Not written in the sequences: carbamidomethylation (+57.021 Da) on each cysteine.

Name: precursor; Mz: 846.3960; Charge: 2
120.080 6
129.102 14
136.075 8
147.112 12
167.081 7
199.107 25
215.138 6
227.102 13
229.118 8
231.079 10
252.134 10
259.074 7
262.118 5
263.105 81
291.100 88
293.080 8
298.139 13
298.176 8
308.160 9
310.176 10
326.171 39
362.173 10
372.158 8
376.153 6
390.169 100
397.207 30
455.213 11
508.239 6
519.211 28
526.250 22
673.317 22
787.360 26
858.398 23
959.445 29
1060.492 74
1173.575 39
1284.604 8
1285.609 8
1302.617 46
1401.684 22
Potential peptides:
* M(+15.99)E(+14.02)VEITTANFESYK (fairly high)
Matched intensity: 89%
Bond coverage: 12 of 13
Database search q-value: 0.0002
Protein match: Thioredoxin (trxA, A0A0H5B082)
Residues: 1-14
What each peak is: y1 (147.112); y2 (310.176); y3 (397.207); y4 (526.250); y5 (673.317); y6 (787.360); y7 (858.398); y8 (959.445); y9 (1060.492); y10 (1173.575); y11 (1302.617); y12 (1401.684); b2 (291.100); b3 (390.169); b4 (519.211); y1-18 (129.102); y4-18 (508.239); y11-18 (1284.604); b2-64 (227.102); b3-64 (326.171); b3-18 (372.158); b4-64 (455.213); a2 (263.105); a3 (362.173); internal IT (215.138); internal VE (229.118); internal NF (262.118); imm(F) (120.080); imm(Y) (136.075); y11-18 M+1 (1285.609)

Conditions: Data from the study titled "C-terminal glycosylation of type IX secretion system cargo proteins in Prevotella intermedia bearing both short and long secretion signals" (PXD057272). Sampled organism(s): Prevotella intermedia ATCC 25611 = DSM 20706. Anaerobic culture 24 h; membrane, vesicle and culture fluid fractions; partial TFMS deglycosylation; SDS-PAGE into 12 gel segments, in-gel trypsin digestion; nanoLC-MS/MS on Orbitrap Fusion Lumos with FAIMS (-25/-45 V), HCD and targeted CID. Sample conditions: strain: ATCC 25611; medium: brain-heart infusion and tryptic soy broth with hemin, vitamin K and cysteine; time: 24 h growth. Digested with trypsin. Acquisition instrument: Orbitrap Fusion Lumos.